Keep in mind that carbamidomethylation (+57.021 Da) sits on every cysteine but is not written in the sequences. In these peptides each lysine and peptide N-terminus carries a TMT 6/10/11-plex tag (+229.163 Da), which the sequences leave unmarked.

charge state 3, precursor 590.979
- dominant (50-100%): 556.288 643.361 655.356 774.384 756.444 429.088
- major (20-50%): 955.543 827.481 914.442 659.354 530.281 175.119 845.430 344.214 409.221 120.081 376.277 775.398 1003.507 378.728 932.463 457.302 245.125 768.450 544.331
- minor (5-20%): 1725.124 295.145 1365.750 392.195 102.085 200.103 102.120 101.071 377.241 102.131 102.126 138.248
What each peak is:
175.119: y1 +R
409.221: y3 +FS
556.288: y4 +F
655.356: y5 +V
768.450: y6 +L
344.214: b1 +N
457.302: b2 +L
544.331: b3 +S
659.354: b4 +D
774.384: b5 +D
845.430: b6 +A
932.463: b7 +S
1003.507: b8 +A
245.125: y2-NH3
392.195: y3-NH3
914.442: b7-H2O
295.145: internal FF
120.081: imm. F
Sequence: NLSDDASALVFFSR - 0.99
Theoretical neutral mass: 1769.9151 Da; Explained intensity: 55%; Bond coverage: 12 of 13; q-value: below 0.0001; Precursor neutral mass: 1769.915 Da; Stretches of unproven order: F12-S13

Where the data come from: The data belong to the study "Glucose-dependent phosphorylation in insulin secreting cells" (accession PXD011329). Organism(s): Rattus norvegicus. Proteolysis was carried out with trypsin. The instrument in this experiment was LTQ Orbitrap Elite.